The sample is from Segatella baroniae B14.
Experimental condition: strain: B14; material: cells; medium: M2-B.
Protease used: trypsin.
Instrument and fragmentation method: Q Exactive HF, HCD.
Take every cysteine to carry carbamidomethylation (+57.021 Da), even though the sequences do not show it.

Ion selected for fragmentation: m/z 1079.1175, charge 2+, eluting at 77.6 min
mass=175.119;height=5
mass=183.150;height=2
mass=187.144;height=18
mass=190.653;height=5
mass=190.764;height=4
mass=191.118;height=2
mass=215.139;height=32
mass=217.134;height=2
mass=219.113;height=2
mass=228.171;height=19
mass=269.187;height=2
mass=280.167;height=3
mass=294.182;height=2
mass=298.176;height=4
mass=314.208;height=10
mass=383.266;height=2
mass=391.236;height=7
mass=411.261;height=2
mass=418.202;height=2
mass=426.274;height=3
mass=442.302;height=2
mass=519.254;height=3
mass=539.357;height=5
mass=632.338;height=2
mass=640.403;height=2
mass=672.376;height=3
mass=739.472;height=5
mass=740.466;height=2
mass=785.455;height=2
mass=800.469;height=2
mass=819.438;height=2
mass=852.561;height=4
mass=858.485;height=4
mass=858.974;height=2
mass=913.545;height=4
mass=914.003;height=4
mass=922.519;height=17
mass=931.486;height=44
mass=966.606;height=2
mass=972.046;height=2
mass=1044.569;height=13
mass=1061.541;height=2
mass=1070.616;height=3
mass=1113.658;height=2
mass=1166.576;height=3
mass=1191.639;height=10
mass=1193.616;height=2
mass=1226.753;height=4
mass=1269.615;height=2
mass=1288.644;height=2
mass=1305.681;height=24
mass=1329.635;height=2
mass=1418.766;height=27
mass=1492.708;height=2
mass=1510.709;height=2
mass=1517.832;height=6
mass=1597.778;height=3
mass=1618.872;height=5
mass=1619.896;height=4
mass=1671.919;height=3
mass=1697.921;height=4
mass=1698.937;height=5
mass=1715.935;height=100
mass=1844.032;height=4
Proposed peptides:
- TLVKPTVINFIPTTLTAGDR: 99%
Chemical formula: C98H165N25O29
Monoisotopic mass: 2156.2205 Da
Error: -0.0 ppm
Bond coverage: 14 of 19
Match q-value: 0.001
From protein: Putative polygalacturonase (PBR_0366, D8DY17)
Neutral mass: 2156.220 Da
Peptide ends: one end was not made by the enzyme
Annotation: 1715.935 -> y16, 931.486 -> y9, 215.139 -> b2, 1418.766 -> y13, 1305.681 -> y12, 228.171 -> VK internal, 187.144 -> a2, 922.519 -> y17++, 1044.569 -> y10, 314.208 -> b3, 1191.639 -> y11, 1517.832 -> y14, 739.472 -> b7, 1618.872 -> y15, 1698.937 -> y16-H2O 13C, 539.357 -> b5, 175.119 -> y1, 1844.032 -> y17, 1697.921 -> y16-H2O, 1226.753 -> b11, 914.003 -> y17-NH3++, 298.176 -> PTV internal, 852.561 -> b8, 426.274 -> VKPT internal, 672.376 -> PTVINF internal, 519.254 -> y5, 280.167 -> PTV-H2O internal, 972.046 -> y18++, 411.261 -> PTVI internal, 1113.658 -> b10, 1288.644 -> y12-NH3, 418.202 -> y4, 632.338 -> y6, 442.302 -> b4, 966.606 -> b9, 640.403 -> b6